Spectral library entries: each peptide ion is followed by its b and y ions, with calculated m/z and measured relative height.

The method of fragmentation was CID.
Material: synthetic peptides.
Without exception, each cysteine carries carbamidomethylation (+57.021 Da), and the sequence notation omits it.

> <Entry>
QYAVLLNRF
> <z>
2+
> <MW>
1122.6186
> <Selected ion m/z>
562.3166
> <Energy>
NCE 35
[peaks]
166.086=3 "y1+",
275.161=3 "y4++",
292.129=9 "b2+",
322.187=5 "y2+",
363.166=11 "b3+",
381.237=2 "y6++",
416.756=35 "y7++",
436.230=42 "y3+",
462.235=12 "b4+",
479.777=36 "b8++",
498.287=3 "y8++",
549.314=50 "y4+",
575.319=4 "b5+",
662.398=100 "y5+",
688.403=6 "b6+",
761.467=17 "y6+",
832.504=23 "y7+",
958.547=2 "b8+"
//

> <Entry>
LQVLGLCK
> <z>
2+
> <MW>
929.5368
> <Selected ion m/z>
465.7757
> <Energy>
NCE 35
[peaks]
242.150=50 "b2+",
307.143=3 "y2+",
341.218=21 "b3+",
409.234=4 "y7++",
420.228=2 "y3+",
454.302=9 "b4+",
477.249=23 "y4+",
590.333=37 "y5+",
624.408=1 "b6+",
689.401=100 "y6+",
784.439=3 "b7+",
817.460=3 "y7+"
//

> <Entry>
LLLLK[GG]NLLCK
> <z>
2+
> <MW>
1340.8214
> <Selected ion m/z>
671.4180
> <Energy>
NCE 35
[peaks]
227.175=16 "b2+",
307.143=26 "y2+",
340.259=18 "b3+",
420.228=19 "y3+",
445.250=6 "y6++",
453.344=4 "b4+",
501.792=19 "y7++",
533.312=8 "y4+",
558.334=100 "y8++",
614.876=24 "y9++",
647.354=37 "y5+",
695.481=19 "b5+",
809.524=7 "b6+",
889.492=46 "y6+",
922.608=14 "b7+",
1002.576=30 "y7+",
1035.693=25 "b8+",
1115.661=21 "y8+",
1195.723=16 "b9+"
//

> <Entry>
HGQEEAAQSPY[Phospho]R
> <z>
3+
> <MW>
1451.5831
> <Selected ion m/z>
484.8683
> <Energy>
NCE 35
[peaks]
175.119=3 "y1+",
195.088=2 "b2+",
226.598=1 "b4++",
258.104=16 "y3++",
291.119=4 "b5++",
301.620=45 "y4++",
323.146=1 "b3+",
326.638=31 "b6++",
362.156=100 "b7++",
365.650=25 "y5++",
401.168=14 "y6++",
418.149=4 "y2+",
426.186=36 "b8++",
436.687=3 "y7++",
452.189=23 "b4+",
469.702=86 "b9++",
515.201=70 "y3+",
518.228=1 "b10++",
565.729=1 "y9++",
581.231=10 "b5+",
602.233=73 "y4+",
629.759=4 "y10++",
639.743=2 "b11++",
652.269=38 "b6+",
723.306=20 "b7+",
730.292=14 "y5+",
801.329=1 "y6+",
851.364=19 "b8+",
872.366=2 "y7+",
938.396=4 "b9+"
//

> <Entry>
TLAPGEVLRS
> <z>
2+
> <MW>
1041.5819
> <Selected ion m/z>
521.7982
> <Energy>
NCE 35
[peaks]
215.139=39 "b2+",
262.151=3 "y2+",
286.176=39 "b3+",
375.235=4 "y3+",
379.214=51 "y7++",
414.732=68 "y8++",
440.250=2 "b5+",
469.277=22 "b9++",
471.274=1 "y9++",
474.303=3 "y4+",
569.293=2 "b6+",
603.346=1 "y5+",
660.367=2 "y6+",
668.361=3 "b7+",
757.420=100 "y7+",
781.445=2 "b8+",
828.457=44 "y8+"
//

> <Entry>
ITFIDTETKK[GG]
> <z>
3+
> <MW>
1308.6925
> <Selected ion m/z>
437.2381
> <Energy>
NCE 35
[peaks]
215.139=27 "b2+",
245.653=2 "y3++",
261.156=9 "y1+",
310.174=2 "y4++",
360.698=8 "y5++",
362.207=2 "b3+",
389.251=2 "y2+",
418.211=31 "y6++",
475.292=13 "b4+",
490.298=13 "y3+",
525.279=1 "b9++",
548.288=100 "y8++",
590.318=7 "b5+",
598.812=55 "y9++",
619.341=7 "y4+",
720.389=3 "y5+",
835.416=12 "y6+"
//

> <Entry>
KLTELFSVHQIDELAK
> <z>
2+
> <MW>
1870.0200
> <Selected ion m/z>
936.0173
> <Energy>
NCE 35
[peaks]
331.234=5 "y3+",
343.234=3 "b3+",
459.768=1 "b8++",
460.277=25 "y4+",
472.277=7 "b4+",
477.256=3 "y8++",
526.790=3 "y9++",
575.304=19 "y5+",
585.361=14 "b5+",
592.327=4 "b10++",
643.841=8 "y11++",
648.869=4 "b11++",
688.388=21 "y6+",
700.383=5 "y12++",
706.383=15 "b12++",
732.429=30 "b6+",
764.904=7 "y13++",
770.904=19 "b13++",
815.428=41 "y14++",
816.446=32 "y7+",
819.461=18 "b7+",
827.446=38 "b14++",
862.965=75 "b15++",
871.970=67 "y15++",
918.529=100 "b8+",
953.505=73 "y8+",
1052.573=26 "y9+",
1055.588=23 "b9+",
1139.605=62 "y10+",
1183.647=21 "b10+",
1286.674=66 "y11+",
1296.731=15 "b11+",
1399.758=22 "y12+",
1411.758=44 "b12+",
1528.801=8 "y13+",
1540.801=10 "b13+",
1629.848=5 "y14+",
1653.885=8 "b14+",
1724.922=4 "b15+",
1742.932=3 "y15+"
//

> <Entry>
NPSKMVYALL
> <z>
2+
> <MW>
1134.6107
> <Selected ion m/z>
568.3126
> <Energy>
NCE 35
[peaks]
212.103=2 "b2+",
245.186=10 "y2+",
299.135=1 "b3+",
316.223=4 "y3+",
427.230=5 "b4+",
446.223=19 "b8++",
479.286=19 "y4+",
502.765=100 "b9++",
511.291=17 "y9++",
558.270=11 "b5+",
578.355=4 "y5+",
657.339=21 "b6+",
820.402=9 "b7+",
837.490=2 "y7+",
891.439=27 "b8+",
924.522=4 "y8+",
1004.523=9 "b9+"
//

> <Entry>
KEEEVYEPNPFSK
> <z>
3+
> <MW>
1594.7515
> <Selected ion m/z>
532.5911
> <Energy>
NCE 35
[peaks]
234.145=2 "y2+",
308.153=2 "b5++",
345.184=75 "y6++",
381.213=2 "y3+",
387.187=2 "b3+",
389.685=21 "b6++",
409.706=8 "y7++",
454.206=65 "b7++",
478.266=11 "y4+",
491.237=18 "y8++",
502.732=2 "b8++",
516.230=7 "b4+",
559.754=3 "b9++",
592.309=3 "y5+",
605.293=1 "y10++",
615.298=55 "b5+",
681.814=2 "b11++",
689.362=100 "y6+",
725.330=5 "b12++",
778.362=22 "b6+",
818.404=14 "y7+",
907.404=35 "b7+",
981.468=3 "y8+"
//